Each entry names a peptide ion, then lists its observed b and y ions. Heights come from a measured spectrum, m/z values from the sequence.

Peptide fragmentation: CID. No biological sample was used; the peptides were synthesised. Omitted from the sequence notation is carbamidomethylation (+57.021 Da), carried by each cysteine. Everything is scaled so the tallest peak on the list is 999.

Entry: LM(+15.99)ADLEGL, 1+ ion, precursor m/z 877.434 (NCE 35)
(261.127 20) (b2)
(332.164 30) (b3)
(431.250 20) (y4)
(447.191 200) (b4)
(546.277 30) (y5)
(560.275 280) (b5)
(617.314 160) (y6)
(689.317 999) (b6)
(746.339 390) (b7)
(764.349 50) (y7)

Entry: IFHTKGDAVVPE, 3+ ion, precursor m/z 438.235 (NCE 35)
(148.060 10) (y1)
(245.113 280) (y2)
(485.261 70) (b9²⁺)
(526.772 40) (y10²⁺)
(534.795 999) (b10²⁺)
(583.322 60) (b11²⁺)

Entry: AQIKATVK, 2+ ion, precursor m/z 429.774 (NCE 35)
(147.113 150) (y1)
(200.103 519) (b2)
(246.181 40) (y2)
(307.187 20) (b6²⁺)
(313.187 100) (b3)
(330.226 60) (y6²⁺)
(347.229 80) (y3)
(356.721 30) (b7²⁺)
(394.255 130) (y7²⁺)
(418.266 320) (y4)
(441.282 20) (b4)
(512.319 50) (b5)
(546.361 470) (y5)
(613.367 60) (b6)
(659.445 999) (y6)
(712.435 210) (b7)

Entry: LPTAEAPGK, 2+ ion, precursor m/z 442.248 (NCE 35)
(147.113 10) (y1)
(211.144 100) (b2)
(286.656 10) (y6²⁺)
(301.187 50) (y3)
(312.192 30) (b3)
(337.179 60) (y7²⁺)
(372.224 70) (y4)
(383.229 20) (b4)
(385.706 999) (y8²⁺)
(501.267 100) (y5)
(512.271 30) (b5)
(572.304 100) (y6)
(583.309 20) (b6)
(673.352 290) (y7)
(737.383 20) (b8)
(770.404 70) (y8)

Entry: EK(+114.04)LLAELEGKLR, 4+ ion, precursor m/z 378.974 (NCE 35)
(237.163 30) (y4²⁺)
(243.140 10) (b3²⁺)
(282.168 10) (y7³⁺)
(299.682 30) (b4²⁺)
(305.847 150) (y8³⁺)
(335.200 10) (b5²⁺)
(343.541 150) (y9³⁺)
(358.227 70) (y6²⁺)
(372.188 10) (b2)
(422.748 190) (y7²⁺)
(458.267 999) (y8²⁺)
(485.272 20) (b3)
(514.809 100) (y9²⁺)
(571.351 20) (y10²⁺)

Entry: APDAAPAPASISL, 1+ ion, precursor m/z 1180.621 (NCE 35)
(355.161 20) (b4)
(426.198 40) (b5)
(523.251 60) (b6)
(587.340 539) (y6)
(594.288 380) (b7)
(658.377 70) (y7)
(691.341 50) (b8)
(755.430 999) (y8)
(762.378 190) (b9)
(826.467 220) (y9)
(849.410 110) (b10)
(897.504 70) (y10)
(962.494 869) (b11)
(1012.531 220) (y11)
(1049.526 280) (b12)
(1109.584 50) (y12)

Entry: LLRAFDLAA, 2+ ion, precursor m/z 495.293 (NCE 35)
(161.092 30) (y2)
(358.708 10) (b6²⁺)
(383.277 30) (b3)
(389.203 10) (y4)
(415.250 90) (b7²⁺)
(438.751 20) (y8²⁺)
(450.769 999) (b8²⁺)
(454.314 20) (b4)
(601.382 40) (b5)
(716.409 70) (b6)
(763.410 20) (y7)
(829.493 190) (b7)
(900.530 30) (b8)

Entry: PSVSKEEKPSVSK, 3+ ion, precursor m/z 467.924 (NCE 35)
(147.113 20) (y1)
(167.110 30) (y3²⁺)
(185.092 60) (b2)
(234.145 20) (y2)
(259.153 50) (y5²⁺)
(284.160 30) (b3)
(314.669 30) (b6²⁺)
(323.200 30) (y6²⁺)
(333.213 20) (y3)
(371.193 40) (b4)
(379.190 180) (b7²⁺)
(387.721 120) (y7²⁺)
(420.245 40) (y4)
(443.237 290) (b8²⁺)
(452.243 100) (y8²⁺)
(491.764 20) (b9²⁺)
(499.287 80) (b5)
(516.290 80) (y9²⁺)
(517.298 350) (y5)
(535.280 20) (b10²⁺)
(559.806 270) (y10²⁺)
(584.814 70) (b11²⁺)
(609.340 569) (y11²⁺)
(628.330 160) (b6)
(645.393 100) (y6)
(652.856 999) (y12²⁺)
(757.373 50) (b7)
(774.436 40) (y7)
(885.468 50) (b8)
(903.478 40) (y8)

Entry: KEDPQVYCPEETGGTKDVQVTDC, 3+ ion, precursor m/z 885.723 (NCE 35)
(294.075 50) (y2)
(373.172 20) (b3)
(395.123 110) (y3)
(494.192 50) (y4)
(598.283 10) (b5)
(622.250 50) (y5)
(623.774 20) (b10²⁺)
(688.295 20) (b11²⁺)
(697.352 70) (b6)
(721.319 30) (y6)
(738.819 40) (b12²⁺)
(767.330 20) (b13²⁺)
(795.841 20) (b14²⁺)
(818.362 80) (y15²⁺)
(836.345 30) (y7)
(846.365 30) (b15²⁺)
(860.415 80) (b7)
(898.377 30) (y16²⁺)
(910.412 20) (b16²⁺)
(964.440 10) (y8)
(967.925 40) (b17²⁺)
(979.909 80) (y17²⁺)
(1017.460 260) (b18²⁺)
(1020.445 60) (b8)
(1029.443 20) (y18²⁺)
(1081.489 430) (b19²⁺)
(1117.498 10) (b9)
(1122.510 60) (y10)
(1131.023 999) (b20²⁺)
(1141.999 40) (y20²⁺)
(1179.531 20) (y11)
(1181.547 470) (b21²⁺)
(1239.060 380) (b22²⁺)
(1280.579 10) (y12)
(1375.583 10) (b11)

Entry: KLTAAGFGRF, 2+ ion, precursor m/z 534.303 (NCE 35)
(242.186 110) (b2)
(243.158 20) (b5²⁺)
(322.187 10) (y2)
(343.234 40) (b3)
(379.209 60) (y3)
(413.714 10) (y8²⁺)
(414.271 70) (b4)
(451.764 200) (b9²⁺)
(470.256 40) (y9²⁺)
(485.308 140) (b5)
(526.277 460) (y4)
(542.330 10) (b6)
(583.299 400) (y5)
(654.336 360) (y6)
(689.398 30) (b7)
(725.373 330) (y7)
(826.421 999) (y8)
(939.505 460) (y9)

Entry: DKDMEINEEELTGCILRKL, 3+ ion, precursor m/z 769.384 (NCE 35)
(244.129 20) (b2)
(260.197 10) (y2)
(359.156 40) (b3)
(401.752 10) (y6²⁺)
(416.298 40) (y3)
(430.263 20) (y7²⁺)
(480.787 30) (y8²⁺)
(490.197 40) (b4)
(529.382 60) (y4)
(537.329 30) (y9²⁺)
(601.850 40) (y10²⁺)
(617.251 30) (b10²⁺)
(619.239 50) (b5)
(642.466 40) (y5)
(666.371 50) (y11²⁺)
(673.793 20) (b11²⁺)
(724.316 50) (b12²⁺)
(730.893 350) (y12²⁺)
(732.323 150) (b6)
(752.827 50) (b13²⁺)
(787.914 160) (y13²⁺)
(802.497 40) (y6)
(844.456 320) (y14²⁺)
(846.366 20) (b7)
(859.518 120) (y7)
(889.385 10) (b15²⁺)
(908.977 280) (y15²⁺)
(945.927 20) (b16²⁺)
(960.566 80) (y8)
(974.498 450) (y16²⁺)
(975.409 230) (b8)
(1023.977 130) (b17²⁺)
(1032.011 999) (y17²⁺)
(1073.650 20) (y9)
(1088.025 50) (b18²⁺)
(1104.451 20) (b9)
(1202.693 20) (y10)
(1233.494 30) (b10)
(1346.578 10) (b11)

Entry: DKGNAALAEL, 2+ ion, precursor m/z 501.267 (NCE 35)
(243.619 420) (b5²⁺)
(244.129 90) (b2)
(261.145 240) (y2)
(279.138 10) (b6²⁺)
(332.182 360) (y3)
(335.680 20) (b7²⁺)
(371.198 160) (b8²⁺)
(415.194 120) (b4)
(435.719 719) (b9²⁺)
(443.753 40) (y9²⁺)
(445.266 350) (y4)
(486.231 230) (b5)
(516.303 180) (y5)
(557.268 390) (b6)
(587.340 100) (y6)
(670.352 909) (b7)
(701.383 10) (y7)
(741.389 899) (b8)
(758.404 140) (y8)
(870.432 999) (b9)

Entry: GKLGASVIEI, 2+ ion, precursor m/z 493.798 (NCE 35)
(186.124 180) (b2)
(261.145 290) (y2)
(299.208 60) (b3)
(356.229 60) (b4)
(363.729 50) (b8²⁺)
(374.229 270) (y3)
(427.266 280) (b5)
(428.250 769) (b9²⁺)
(465.287 40) (y9²⁺)
(473.297 100) (y4)
(514.298 90) (b6)
(560.329 170) (y5)
(613.367 310) (b7)
(631.366 50) (y6)
(688.388 60) (y7)
(726.451 999) (b8)
(801.472 310) (y8)
(855.493 939) (b9)